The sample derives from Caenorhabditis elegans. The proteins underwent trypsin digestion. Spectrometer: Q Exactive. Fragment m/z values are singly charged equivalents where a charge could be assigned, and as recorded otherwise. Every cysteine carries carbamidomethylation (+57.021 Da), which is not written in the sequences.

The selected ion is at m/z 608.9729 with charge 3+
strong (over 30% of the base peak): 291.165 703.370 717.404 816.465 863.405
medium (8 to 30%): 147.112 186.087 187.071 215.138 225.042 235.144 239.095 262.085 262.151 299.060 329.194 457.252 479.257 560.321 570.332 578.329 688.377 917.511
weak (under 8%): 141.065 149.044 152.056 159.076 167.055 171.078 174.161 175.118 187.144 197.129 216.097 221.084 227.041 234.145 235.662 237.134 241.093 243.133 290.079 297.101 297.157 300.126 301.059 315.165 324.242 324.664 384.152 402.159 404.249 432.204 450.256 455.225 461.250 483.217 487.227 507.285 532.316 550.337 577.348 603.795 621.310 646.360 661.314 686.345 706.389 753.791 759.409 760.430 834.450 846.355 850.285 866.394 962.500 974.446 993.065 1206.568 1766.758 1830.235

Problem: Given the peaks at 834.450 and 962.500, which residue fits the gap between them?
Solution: Observed difference: 128.050. Matching residue: glutamine (Q). Residue mass: 128.059.

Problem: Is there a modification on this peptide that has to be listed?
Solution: No.

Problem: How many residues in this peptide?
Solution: Number of residues: 17.

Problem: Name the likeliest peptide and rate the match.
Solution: EIVHVQAGQCGNQIGSK
Posterior probability: 99%

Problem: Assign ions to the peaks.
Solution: y1+ = 147.11 | y2+ = 234.15 | y3+ = 291.17 | y4+ = 404.25 | y5+ = 532.32 | y6+ = 646.36 | y7+ = 703.37 | y8+ = 863.41 | y8++ = 432.20 | b2+ = 243.13 | b4+ = 479.26 | b5+ = 578.33 | b6+ = 706.39 | b8+ = 834.45 | b9+ = 962.50 | y6-NH3++ = 315.17 | y7-NH3+ = 686.35 | y9-NH3+ = 974.45 | y9-H2O++ = 487.23 | b4-H2O+ = 461.25 | b5-H2O+ = 560.32 | b6-H2O+ = 688.38 | b7-H2O+ = 759.41 | a2+ = 215.14 | a5+ = 550.34

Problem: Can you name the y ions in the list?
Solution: y1, y2, y3, y4, y5, y6, y7 and y8.